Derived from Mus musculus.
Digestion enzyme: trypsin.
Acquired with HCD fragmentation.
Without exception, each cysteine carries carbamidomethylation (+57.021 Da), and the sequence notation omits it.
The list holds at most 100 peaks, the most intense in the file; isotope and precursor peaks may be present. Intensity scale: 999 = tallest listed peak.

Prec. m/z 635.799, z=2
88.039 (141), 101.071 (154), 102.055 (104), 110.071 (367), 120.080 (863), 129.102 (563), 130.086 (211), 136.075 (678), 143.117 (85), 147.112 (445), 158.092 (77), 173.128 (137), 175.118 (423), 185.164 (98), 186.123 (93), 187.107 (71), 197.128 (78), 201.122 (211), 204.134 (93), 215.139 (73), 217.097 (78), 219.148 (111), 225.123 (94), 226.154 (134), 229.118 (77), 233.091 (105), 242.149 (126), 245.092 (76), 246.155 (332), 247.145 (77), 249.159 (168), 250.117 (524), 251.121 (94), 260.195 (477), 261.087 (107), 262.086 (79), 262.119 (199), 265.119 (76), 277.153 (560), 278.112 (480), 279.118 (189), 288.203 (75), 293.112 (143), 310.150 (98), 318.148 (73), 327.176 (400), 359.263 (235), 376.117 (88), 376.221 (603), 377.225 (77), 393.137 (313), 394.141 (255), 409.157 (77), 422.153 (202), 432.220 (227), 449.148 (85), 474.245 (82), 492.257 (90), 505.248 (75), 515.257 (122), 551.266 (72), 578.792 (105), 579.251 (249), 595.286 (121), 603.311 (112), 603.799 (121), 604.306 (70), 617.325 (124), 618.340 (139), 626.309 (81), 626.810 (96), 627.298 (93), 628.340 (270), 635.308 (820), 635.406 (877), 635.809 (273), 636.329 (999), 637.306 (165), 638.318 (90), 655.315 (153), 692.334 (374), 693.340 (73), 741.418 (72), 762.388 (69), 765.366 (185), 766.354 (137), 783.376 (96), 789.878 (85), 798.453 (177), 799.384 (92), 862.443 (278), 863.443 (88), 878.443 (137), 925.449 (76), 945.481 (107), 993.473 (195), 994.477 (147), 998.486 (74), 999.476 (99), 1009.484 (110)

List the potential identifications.
FNM[+15.9949]GLLM[+15.9949]GEAR (prob. 99%)

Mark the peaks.
120.080 is imm. F | 175.118 is y1 | 692.334 is b6 | 246.155 is y2 | 862.443 is y8 | 628.340 is y6-CH4SO | 579.251 is b5 | 432.220 is y4 | 262.119 is b2 | 515.257 is y5-CH4SO | 603.799 is parent-CH4SO 2+ | 1009.484 is y9 | 945.481 is y9-CH4SO | 102.055 is imm. E | 627.298 is parent-NH3 2+ | 863.443 is y8 iso1 | 449.148 is b4-NH3 | 409.157 is b3 | 158.092 is y1-NH3 | 245.092 is b2-NH3 | 505.248 is y9 2+ | 318.148 is M[+15.9949]GL internal | 693.340 is b6 iso1 | 551.266 is a5 | 604.306 is parent-CH4SO 2+ iso1

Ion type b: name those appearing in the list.
b2, b3, b5 and b6.

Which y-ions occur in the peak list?
y1, y2, y4, y8 and y9.